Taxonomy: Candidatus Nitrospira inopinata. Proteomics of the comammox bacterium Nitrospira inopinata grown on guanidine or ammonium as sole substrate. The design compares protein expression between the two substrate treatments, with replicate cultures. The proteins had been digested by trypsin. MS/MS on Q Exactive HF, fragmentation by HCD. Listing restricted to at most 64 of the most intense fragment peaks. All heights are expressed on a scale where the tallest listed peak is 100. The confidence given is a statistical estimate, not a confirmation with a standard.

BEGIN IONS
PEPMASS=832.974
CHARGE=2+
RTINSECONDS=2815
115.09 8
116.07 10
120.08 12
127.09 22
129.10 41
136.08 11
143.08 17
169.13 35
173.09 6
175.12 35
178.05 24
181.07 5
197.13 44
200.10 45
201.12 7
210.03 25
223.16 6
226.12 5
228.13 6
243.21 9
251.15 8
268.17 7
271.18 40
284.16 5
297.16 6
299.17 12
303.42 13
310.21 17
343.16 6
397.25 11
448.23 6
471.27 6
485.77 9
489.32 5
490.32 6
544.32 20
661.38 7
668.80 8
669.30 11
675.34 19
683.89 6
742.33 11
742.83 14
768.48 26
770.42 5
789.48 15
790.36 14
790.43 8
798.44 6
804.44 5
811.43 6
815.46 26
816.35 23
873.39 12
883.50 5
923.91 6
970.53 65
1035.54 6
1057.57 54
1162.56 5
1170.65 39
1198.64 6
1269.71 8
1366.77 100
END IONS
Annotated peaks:
1366.77  y13
970.53  y9
1057.57  y10
200.10  b3
271.18  a4
1170.65  y11
175.12  y1
544.32  y5
143.08  b2
310.21  int PVL
299.17  b4
397.25  int PVLS
485.77  y9++
115.09  a2
1269.71  y12
683.89  y13++
228.13  int AGV
Candidate: AAGVPVLSPTIDIANAR, 99%
Elemental formula: C73H125N21O23
Share of listed intensity explained: 46%
Bonds covered: 9 of 16
Protein match: Putative Oxidoreductase, Gfo/Idh/MocA family (NITINOP_3131, A0A0S4KUN8)
Measured neutral mass: 1663.933 Da
Stretches of unproven order: P9-D12, I13-A16